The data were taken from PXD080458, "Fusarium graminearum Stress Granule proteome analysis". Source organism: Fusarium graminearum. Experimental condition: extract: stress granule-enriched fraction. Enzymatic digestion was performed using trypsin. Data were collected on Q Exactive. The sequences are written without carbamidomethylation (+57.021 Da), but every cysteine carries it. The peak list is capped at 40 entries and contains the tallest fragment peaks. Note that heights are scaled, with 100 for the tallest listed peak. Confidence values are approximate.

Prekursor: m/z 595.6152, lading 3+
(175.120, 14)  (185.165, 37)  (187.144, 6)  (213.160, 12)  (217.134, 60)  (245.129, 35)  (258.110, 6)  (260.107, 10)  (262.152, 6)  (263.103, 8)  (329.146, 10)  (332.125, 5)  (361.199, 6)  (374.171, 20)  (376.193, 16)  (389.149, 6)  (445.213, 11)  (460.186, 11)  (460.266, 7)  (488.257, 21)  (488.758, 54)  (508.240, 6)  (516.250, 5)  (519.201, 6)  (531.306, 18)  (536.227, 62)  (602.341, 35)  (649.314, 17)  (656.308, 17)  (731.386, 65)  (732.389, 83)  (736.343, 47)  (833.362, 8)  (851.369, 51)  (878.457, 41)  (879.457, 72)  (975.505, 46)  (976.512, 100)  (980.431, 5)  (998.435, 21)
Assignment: MQEALTLFDSICNSR
Match probability: 99%
Modified residues: only the fixed ones
Chemical formula: C74H121N21O26S2
Calculated mass: 1783.8233 Da
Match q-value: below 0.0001
Protein: Uncharacterized protein (FUG_LOCUS407374, A0A2H3HBK8)
Position in protein: 243-257
Organism: Gibberella zeae
Precursor neutral mass: 1783.824 Da
Fragment annotation:
* 536.227 = y4
* 851.369 = y7
* 736.343 = y6
* 245.129 = y2-NH3
* 998.435 = y8
* 649.314 = y5
* 656.308 = b6-H2O
* 376.193 = y3
* 175.120 = y1
* 460.186 = b4
* 260.107 = b2
* 329.146 = internal QEA
* 833.362 = y7-H2O
* 519.201 = y4-NH3
* 389.149 = b3
* 262.152 = y2
* 980.431 = y8-H2O
Probable second peptide in the scan: VLPFEAAVWR, charge 2, m/z 594.33; its peaks: b2 213.160, y2 361.199, y3 460.266, y4 531.306, y5 602.341, y6 731.386, y7 878.457, y8 975.505